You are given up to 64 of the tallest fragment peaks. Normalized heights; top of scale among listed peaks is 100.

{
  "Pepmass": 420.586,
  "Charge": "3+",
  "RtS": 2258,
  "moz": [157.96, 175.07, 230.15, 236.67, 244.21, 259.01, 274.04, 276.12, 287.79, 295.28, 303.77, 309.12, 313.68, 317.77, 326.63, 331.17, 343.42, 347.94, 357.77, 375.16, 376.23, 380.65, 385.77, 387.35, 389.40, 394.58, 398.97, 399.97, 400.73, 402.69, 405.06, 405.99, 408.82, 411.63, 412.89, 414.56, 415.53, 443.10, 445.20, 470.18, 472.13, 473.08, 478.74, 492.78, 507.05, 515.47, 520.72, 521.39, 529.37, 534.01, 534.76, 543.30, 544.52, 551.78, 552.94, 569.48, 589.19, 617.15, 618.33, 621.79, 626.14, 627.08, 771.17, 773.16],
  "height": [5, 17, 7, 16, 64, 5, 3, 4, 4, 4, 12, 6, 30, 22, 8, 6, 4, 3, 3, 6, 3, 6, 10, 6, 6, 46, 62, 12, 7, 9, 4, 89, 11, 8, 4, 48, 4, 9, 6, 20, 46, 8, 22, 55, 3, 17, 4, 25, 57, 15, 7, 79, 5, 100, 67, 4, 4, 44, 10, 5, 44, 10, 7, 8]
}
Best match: [TMT6plex]-TRFPGPVTR, confident
Modifications: a TMT 6/10/11-plex tag on the N-terminus | Formula: C54[13C]4H95N16[15N]O14 | Monoisotopic mass: 1258.7349 Da | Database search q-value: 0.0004 | From protein: Immunity-related GTPase family Q protein (Irgq, Q8VIM9) | Position in protein: 505-513 | Protein's organism: Mus musculus | Order not shown by the fragments: none
Annotated peaks: {"y_1": 175.07, "y_2": 276.12, "y_3": 375.16, "y_4": 472.13, "y_4^2+": 236.67, "y_5": 529.37, "y_6": 626.14, "y_6^2+": 313.68, "y_7^2+": 387.35, "b_1": 331.17, "b_2^2+": 244.21, "b_3^2+": 317.77, "b_5^2+": 394.58, "b_6^2+": 443.10, "b_7^2+": 492.78, "b_8^2+": 543.30, "b_2-NH3": 470.18, "b_5-H2O^2+": 385.77, "precursor-H2O^3+": 414.56, "y_4 isotope": 473.08, "y_6 isotope": 627.08}

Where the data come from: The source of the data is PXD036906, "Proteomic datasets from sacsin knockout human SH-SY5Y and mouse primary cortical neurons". Taxonomy: Mus musculus. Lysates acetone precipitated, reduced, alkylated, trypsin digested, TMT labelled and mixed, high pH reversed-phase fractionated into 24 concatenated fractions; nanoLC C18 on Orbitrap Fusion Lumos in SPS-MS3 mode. Enzyme: trypsin. Precursors were fragmented using CID. Fragment masses are of low resolution, good to about 0.5 m/z.